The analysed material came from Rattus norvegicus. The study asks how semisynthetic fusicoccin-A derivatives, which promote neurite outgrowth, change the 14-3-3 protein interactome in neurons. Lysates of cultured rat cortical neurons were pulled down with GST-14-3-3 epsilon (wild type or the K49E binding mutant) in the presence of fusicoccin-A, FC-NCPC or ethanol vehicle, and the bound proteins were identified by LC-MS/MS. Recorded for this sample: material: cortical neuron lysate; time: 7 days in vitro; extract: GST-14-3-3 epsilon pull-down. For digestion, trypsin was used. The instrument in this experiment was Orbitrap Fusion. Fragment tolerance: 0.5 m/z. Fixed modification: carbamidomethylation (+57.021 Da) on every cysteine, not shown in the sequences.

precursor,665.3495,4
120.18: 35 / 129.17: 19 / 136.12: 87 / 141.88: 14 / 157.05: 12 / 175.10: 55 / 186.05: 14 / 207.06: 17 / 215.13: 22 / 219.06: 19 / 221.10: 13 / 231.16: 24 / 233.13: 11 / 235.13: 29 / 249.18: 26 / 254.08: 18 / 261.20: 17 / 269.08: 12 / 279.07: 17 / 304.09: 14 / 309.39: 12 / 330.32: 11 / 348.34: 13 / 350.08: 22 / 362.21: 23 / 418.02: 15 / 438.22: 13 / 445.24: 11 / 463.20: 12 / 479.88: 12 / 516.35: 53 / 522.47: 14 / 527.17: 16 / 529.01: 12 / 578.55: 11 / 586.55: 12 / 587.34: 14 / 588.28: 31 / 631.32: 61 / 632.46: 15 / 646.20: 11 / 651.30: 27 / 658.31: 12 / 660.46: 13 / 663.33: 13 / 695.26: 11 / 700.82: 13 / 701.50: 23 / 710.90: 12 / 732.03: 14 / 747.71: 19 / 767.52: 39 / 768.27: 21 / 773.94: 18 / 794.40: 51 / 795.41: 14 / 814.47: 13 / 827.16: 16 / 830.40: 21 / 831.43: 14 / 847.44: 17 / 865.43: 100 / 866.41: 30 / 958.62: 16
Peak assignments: 120.18 Imm-F, 129.17 a1, 136.12 Imm-Y, 157.05 y1-H2O, 175.10 y1, 254.08 b2, 304.09 y2, 479.88 b8++, 516.35 y4, 587.34 b4, 631.32 y5, 632.46 y5 M+1, 658.31 b5, 660.46 b11++, 767.52 b13++, 794.40 y6, 795.41 y6 M+1, 830.40 b7, 831.43 b7 M+1, 847.44 y7-H2O, 865.43 y7, 866.41 y7 M+1
Sequence: RPWFAGDKITFVDFIAYDVLER
Certainty: 0.99
Runners-up: none
Mass error: +1.8 ppm; Matched intensity: 50%; Backbone bonds with an ion: 13 of 21; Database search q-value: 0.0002; Measured neutral mass: 2657.369 Da